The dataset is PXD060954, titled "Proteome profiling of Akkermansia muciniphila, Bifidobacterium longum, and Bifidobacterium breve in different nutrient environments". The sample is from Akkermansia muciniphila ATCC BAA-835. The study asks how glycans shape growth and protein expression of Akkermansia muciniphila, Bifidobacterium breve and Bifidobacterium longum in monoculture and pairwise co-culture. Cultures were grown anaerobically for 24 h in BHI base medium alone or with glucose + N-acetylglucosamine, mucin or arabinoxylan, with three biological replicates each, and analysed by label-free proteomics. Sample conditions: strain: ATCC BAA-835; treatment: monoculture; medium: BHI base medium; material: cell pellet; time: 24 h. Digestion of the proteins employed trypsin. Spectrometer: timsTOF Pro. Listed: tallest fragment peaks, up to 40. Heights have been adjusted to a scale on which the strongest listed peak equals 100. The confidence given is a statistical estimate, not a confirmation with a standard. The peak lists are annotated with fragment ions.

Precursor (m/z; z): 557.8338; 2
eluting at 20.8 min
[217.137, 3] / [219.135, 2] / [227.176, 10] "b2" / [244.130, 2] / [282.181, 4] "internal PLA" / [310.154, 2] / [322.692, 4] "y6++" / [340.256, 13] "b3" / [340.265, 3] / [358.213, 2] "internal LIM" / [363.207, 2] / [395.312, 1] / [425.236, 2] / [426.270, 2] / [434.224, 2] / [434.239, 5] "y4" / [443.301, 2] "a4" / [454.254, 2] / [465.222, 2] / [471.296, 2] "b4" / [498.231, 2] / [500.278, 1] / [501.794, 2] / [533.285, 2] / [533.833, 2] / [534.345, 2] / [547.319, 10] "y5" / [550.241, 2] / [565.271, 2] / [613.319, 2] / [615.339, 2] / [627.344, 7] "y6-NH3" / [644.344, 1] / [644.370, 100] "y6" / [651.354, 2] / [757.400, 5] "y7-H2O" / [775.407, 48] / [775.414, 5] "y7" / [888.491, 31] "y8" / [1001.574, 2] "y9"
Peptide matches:
1. ILIMPLASTR | 50%
2. ILLMPLASTR | 50%
The I/L forms fit the peaks equally well.
Observed mass: 1113.653 Da